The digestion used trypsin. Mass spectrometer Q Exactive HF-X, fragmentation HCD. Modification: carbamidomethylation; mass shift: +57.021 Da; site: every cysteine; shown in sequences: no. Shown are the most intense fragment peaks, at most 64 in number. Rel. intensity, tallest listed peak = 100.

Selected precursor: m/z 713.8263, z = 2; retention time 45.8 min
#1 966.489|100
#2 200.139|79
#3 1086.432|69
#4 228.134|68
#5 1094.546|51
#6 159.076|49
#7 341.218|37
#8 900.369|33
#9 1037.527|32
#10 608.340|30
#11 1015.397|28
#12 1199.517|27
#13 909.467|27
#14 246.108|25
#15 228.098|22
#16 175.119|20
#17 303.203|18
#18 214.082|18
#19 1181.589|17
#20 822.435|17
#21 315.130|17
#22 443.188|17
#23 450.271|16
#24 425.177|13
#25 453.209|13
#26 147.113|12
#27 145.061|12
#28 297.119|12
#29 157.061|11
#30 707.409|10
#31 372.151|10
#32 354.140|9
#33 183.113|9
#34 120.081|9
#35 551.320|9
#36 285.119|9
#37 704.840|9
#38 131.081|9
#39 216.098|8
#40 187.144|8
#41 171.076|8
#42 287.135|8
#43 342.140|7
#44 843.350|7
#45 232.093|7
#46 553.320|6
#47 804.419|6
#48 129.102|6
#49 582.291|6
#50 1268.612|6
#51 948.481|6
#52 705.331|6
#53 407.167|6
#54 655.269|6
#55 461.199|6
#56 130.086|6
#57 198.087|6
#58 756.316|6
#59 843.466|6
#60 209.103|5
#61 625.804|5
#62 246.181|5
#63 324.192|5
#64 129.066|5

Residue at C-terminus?
R (arginine).

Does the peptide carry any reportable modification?
No modifications to list.

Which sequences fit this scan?
NLIADGSTSDYDR (99%)

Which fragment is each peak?
175.119	y_1
200.139	a_2
228.098	internal GST-18
228.134	b_2
246.108	internal GST
324.192	b_3-17
341.218	b_3
453.209	y_3
655.269	y_5
756.316	y_6
843.350	y_7
900.369	y_8
1015.397	y_9
1086.432	y_10
1199.517	y_11

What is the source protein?
60 kDa chaperonin (A0A0F7SNM6), residues 374 to 386.

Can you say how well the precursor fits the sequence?
The m/z should be 713.8259 in theory, so the error is +0.6 ppm.